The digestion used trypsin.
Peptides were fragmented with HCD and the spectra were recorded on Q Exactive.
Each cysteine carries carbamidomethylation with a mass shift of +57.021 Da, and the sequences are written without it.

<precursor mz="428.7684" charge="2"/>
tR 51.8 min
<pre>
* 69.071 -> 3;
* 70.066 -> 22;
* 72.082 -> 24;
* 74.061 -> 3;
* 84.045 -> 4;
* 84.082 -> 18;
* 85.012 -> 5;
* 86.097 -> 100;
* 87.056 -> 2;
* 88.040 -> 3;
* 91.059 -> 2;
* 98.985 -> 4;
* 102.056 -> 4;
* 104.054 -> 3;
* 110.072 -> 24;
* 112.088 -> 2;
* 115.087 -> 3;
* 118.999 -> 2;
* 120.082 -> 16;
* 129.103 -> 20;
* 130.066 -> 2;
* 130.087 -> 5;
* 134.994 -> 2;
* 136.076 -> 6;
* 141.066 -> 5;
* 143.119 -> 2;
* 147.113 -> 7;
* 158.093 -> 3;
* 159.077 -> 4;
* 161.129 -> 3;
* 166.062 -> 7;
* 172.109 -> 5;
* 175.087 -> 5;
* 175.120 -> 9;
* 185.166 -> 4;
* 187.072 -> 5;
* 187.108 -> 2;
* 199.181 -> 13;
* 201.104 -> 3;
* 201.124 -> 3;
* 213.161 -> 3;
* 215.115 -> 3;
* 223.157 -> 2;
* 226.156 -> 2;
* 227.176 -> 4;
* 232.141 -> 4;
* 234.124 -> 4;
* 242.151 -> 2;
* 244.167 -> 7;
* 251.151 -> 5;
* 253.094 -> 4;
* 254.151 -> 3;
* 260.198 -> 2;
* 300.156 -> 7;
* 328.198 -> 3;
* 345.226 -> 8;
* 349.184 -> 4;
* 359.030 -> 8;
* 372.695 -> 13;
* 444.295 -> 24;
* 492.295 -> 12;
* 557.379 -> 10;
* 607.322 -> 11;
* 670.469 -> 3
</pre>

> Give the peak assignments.
86.10 Imm-L/I, 72.08 Imm-V, 444.30 y4, 199.18 int. LI-CO, 557.38 y5, 175.12 y1, 345.23 y3, 300.16 b3, 187.07 b2, 232.14 y2, 185.17 int. IV-CO, 227.18 int. LI, 159.08 a2, 88.04 Imm-D, 670.47 y6, 328.20 y3-NH3, 158.09 y1-NH3, 213.16 int. IV, 215.12 y2-NH3, 112.09 Imm-R-NH3

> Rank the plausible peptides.
ADLIVLGR (99%)

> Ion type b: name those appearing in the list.
b2 and b3.

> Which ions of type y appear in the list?
y1, y2, y3, y4, y5 and y6.